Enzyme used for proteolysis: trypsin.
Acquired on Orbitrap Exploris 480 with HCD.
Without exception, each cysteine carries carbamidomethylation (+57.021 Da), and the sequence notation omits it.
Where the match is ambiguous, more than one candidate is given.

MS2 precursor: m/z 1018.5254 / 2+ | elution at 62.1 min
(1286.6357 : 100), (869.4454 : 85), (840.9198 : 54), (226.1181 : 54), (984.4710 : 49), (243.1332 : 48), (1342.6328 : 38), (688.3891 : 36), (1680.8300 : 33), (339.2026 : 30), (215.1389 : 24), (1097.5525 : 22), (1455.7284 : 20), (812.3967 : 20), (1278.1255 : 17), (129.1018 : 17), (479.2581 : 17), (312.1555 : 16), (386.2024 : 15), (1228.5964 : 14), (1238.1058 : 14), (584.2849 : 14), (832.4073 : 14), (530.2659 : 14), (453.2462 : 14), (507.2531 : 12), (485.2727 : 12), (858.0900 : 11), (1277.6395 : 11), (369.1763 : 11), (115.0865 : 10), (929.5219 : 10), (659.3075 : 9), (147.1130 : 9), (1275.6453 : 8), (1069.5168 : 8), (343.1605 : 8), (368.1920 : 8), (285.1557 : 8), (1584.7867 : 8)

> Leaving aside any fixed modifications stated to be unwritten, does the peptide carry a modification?
No, none.

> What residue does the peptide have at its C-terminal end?
R = arginine.

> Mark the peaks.
530.27 (y5) | 659.31 (y6) | 869.45 (y8) | 984.47 (y9) | 1097.55 (y10) | 1228.60 (y11) | 1342.63 (y12) | 1455.73 (y13) | 1680.83 (y15) | 840.92 (y15++) | 243.13 (b2) | 832.41 (y15-NH3++) | 215.14 (a2) | 226.12 (internal PQ) | 339.20 (internal IPQ) | 453.25 (internal PQLN) | 584.28 (internal PQLNM)

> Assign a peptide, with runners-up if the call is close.
EIIPQLNMIDPIENGPSR, firm, 99%